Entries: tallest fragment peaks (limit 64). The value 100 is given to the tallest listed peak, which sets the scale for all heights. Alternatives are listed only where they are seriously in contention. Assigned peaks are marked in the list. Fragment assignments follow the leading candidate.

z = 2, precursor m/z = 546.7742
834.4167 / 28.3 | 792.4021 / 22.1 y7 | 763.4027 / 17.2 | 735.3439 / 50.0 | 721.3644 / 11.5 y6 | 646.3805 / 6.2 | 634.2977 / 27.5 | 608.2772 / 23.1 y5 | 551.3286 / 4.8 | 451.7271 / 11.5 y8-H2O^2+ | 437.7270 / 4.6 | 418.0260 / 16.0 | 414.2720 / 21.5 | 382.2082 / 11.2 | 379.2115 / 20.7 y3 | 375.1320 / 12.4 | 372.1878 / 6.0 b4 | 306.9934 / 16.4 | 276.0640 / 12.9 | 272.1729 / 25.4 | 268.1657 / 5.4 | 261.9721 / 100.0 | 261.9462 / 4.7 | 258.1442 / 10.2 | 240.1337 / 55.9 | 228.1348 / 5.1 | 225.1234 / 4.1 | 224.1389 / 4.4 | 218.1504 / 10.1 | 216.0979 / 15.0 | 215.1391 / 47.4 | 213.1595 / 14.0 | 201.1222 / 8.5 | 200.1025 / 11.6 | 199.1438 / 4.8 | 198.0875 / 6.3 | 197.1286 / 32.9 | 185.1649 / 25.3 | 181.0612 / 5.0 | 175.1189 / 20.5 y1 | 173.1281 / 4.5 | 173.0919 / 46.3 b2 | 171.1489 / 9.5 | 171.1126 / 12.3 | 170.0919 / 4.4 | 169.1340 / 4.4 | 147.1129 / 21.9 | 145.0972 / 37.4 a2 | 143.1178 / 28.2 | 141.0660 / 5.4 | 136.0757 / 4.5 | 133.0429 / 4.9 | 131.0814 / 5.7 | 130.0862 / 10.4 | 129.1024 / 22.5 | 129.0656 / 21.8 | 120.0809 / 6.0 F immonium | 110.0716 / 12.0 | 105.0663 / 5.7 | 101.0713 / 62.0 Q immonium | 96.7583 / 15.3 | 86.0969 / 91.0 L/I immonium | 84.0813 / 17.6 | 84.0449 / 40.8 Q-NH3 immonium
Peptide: TAQAINDFGR
Conf.: very strong, 99%
Modified residues: none | Formula: C46H73N15O16 | Calculated monoisotopic mass: 1091.5360 Da | Explained intensity: 32% | Bonds covered: 6 of 9 | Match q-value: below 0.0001 | Order not shown by the fragments: T1-A2, N6-D7, F8-G9

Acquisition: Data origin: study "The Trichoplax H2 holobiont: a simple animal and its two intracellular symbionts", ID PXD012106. The sample was obtained from Trichoplax sp. H2. Digested with trypsin. Fragmentation: HCD; instrument: Q Exactive.